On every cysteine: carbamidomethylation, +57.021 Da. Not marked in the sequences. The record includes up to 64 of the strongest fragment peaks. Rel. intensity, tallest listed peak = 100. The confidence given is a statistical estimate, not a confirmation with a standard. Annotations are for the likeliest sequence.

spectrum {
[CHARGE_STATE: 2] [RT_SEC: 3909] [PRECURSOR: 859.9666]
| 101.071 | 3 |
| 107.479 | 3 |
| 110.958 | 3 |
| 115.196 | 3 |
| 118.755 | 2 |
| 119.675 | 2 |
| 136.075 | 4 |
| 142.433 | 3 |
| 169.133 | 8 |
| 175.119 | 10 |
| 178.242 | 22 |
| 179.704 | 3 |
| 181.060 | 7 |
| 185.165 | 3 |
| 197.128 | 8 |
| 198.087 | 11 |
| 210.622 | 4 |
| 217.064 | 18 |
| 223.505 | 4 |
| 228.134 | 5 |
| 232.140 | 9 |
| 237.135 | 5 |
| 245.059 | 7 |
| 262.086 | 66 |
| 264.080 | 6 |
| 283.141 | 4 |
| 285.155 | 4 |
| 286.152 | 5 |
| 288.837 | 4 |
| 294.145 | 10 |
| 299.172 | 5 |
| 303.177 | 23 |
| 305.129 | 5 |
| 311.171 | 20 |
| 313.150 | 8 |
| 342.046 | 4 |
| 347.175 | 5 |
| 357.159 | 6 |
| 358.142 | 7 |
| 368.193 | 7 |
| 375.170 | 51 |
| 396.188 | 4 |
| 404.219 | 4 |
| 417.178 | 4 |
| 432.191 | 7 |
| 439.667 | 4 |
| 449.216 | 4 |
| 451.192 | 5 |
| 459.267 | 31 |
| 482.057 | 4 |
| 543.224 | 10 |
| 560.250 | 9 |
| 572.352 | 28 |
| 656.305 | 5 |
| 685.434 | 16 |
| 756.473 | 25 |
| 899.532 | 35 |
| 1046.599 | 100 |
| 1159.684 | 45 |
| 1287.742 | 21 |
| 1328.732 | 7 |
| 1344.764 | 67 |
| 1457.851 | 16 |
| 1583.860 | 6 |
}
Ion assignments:
ion	m/z
immonium Q	101.071
y1	175.119
b2-CH4SO	198.087
int. NL	228.134
y2	232.140
b2-NH3	245.059
b2	262.086
int. NLG	285.155
y3-NH3	286.152
int. LGQ	299.172
y3	303.177
b3-CH4SO	311.171
a3	347.175
b3-H2O	357.159
b3-NH3	358.142
b4-CH4SO	368.193
b3	375.170
int. IFE[Methyl]	404.219
b4	432.191
y5	459.267
b5-NH3	543.224
b5	560.250
y6	572.352
b6-NH3	656.305
y7	685.434
y8	756.473
y9	899.532
y10	1046.599
y11	1159.684
y12	1287.742
y13	1344.764
y14	1457.851
Putative IDs:
  M[Oxidation]NLGQIFE[Methyl]AILGVAGR, 90%
Modifications: oxidation on M1 and methylation on E8; Precursor error: +0.1 ppm; Matched intensity: 78%; Backbone bonds with an ion: 13 of 15; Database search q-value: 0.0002; From protein: DNA-directed RNA polymerase (rpoB, Q1L7H9); Residues whose order the peaks leave open: M1-N2, G12-V13

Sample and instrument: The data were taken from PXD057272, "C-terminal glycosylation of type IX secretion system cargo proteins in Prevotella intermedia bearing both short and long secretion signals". Organism of origin: Prevotella intermedia ATCC 25611 = DSM 20706. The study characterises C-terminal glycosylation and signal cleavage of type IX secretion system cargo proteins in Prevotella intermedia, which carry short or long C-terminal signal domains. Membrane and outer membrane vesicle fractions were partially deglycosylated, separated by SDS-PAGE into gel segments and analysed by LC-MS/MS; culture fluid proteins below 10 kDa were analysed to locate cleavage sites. The sample: strain: ATCC 25611; medium: brain-heart infusion and tryptic soy broth with hemin, vitamin K and cysteine; time: 24 h growth. Cleavage enzyme: trypsin. For these measurements the instrument was Orbitrap Fusion Lumos.